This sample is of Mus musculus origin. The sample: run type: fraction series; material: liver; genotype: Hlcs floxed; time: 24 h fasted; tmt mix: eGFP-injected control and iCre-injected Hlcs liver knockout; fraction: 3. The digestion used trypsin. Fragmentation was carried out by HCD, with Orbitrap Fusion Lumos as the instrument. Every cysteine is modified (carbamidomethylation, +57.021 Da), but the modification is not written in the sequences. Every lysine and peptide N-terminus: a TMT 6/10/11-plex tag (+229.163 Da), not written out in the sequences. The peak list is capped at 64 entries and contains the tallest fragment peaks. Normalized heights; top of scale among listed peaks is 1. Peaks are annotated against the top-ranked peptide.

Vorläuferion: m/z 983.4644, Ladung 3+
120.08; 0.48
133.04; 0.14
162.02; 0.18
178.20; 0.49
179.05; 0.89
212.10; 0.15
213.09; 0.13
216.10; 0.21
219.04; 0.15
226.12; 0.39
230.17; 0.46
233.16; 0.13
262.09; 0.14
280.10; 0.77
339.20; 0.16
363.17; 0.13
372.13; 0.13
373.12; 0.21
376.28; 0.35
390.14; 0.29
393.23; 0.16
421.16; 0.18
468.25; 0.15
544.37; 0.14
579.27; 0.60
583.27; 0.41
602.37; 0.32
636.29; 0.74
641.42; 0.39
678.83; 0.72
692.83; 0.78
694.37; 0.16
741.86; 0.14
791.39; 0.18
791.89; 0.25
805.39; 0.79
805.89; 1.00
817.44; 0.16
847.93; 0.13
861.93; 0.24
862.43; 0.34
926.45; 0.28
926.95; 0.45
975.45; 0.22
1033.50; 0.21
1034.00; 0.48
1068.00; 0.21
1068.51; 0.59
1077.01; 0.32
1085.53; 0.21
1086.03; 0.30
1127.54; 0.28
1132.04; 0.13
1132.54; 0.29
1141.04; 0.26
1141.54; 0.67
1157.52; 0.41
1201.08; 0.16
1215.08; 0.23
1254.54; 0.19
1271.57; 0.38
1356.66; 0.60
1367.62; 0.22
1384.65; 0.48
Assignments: y1 +C 179.05, y2 +T 280.10, b1 +Y 393.23, b7 1157.52, b7^2 579.27, b8 +N 1271.57, b8^2 636.29, b9 +I 1384.65, b9^2 692.83, b11^2 +PQ 805.39, b12^2 +L 861.93, b13^2 +E 926.45, b15^2 +DV 1033.50, b16^2 +S 1077.01, b17^2 +Q 1141.04, y2-H2O 262.09, y3-H2O 390.14, b8-NH3 1254.54, b9-NH3 1367.62, b14-NH3^2 975.45, b16-H2O^2 1068.00, b16-NH3^2 1068.51, b17-H2O^2 1132.04, b17-NH3^2 1132.54, a9 1356.66, int. SQ 216.10, int. PQ 226.12, int. IPQ 339.20, int. SQF 363.17, int. PQLE 468.25, int. PQLED 583.27, imm F 120.08, imm C(cam) 133.04, intact tag 230.17, b11^2 iso1 805.89, b12^2 iso1 862.43, b13^2 iso1 926.95, b15^2 iso1 1034.00, b17^2 iso1 1141.54
Leading candidate: YCGFREDNIPQLEDVSQFLQTC
Estimated probability: 99%
Mods: only the fixed ones; Monoisotopic mass: 2947.3683 Da; Backbone bonds with an ion: 12 of 21; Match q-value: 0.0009; Observed mass: 2947.371 Da